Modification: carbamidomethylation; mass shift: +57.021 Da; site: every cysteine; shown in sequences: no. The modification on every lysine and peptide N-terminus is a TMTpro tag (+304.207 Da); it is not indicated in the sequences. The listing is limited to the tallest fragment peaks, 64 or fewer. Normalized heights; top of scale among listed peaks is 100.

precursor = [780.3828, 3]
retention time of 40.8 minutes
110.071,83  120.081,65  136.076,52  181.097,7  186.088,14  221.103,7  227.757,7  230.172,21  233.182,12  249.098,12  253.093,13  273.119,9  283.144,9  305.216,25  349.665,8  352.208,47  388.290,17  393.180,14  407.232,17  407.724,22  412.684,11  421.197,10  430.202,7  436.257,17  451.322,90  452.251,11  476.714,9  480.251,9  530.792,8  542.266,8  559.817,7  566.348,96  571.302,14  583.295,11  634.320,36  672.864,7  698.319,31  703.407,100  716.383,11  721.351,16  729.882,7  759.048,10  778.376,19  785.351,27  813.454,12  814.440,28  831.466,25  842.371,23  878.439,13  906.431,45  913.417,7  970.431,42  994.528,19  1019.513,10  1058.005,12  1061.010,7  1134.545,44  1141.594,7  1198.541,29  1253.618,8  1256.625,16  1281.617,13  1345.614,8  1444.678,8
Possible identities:
1. MM[+15.9949]DSGQIDFYQHDK (confidence 0.50)
2. M[+15.9949]MDSGQIDFYQHDK (confidence 0.45)
Observed mass: 2338.127 Da
Peaks accounted for, assuming the first: 110.071 = imm H; 120.081 = imm F; 136.076 = imm Y; 186.088 = internal GQ; 253.093 = internal HD; 273.119 = internal SGQ; 305.216 = tag ion; 352.208 = y3++; 407.232 = y4-H2O++; 407.724 = y4-NH3++; 436.257 = b1+; 451.322 = y1+; 566.348 = y2+; 571.302 = y6++; 583.295 = b2+; 634.320 = b3-CH4SO+; 698.319 = b3+; 703.407 = y3+; 721.351 = b4-CH4SO+; 759.048 = p-CH4SO+++; 778.376 = b5-CH4SO+; 785.351 = b4+; 813.454 = y4-H2O+; 814.440 = y4-NH3+; 831.466 = y4+; 842.371 = b5+; 906.431 = b6-CH4SO+; 970.431 = b6+; 994.528 = y5+; 1019.513 = b7-CH4SO+; 1134.545 = b8-CH4SO+; 1141.594 = y6+; 1198.541 = b8+; 1256.625 = y7+; 1281.617 = b9-CH4SO+; 1345.614 = b9+; 1444.678 = b10-CH4SO+

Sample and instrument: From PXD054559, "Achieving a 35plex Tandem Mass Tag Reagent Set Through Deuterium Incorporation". The sample was obtained from Homo sapiens. The peptides result from digestion with trypsin. How were the ions fragmented? By HCD.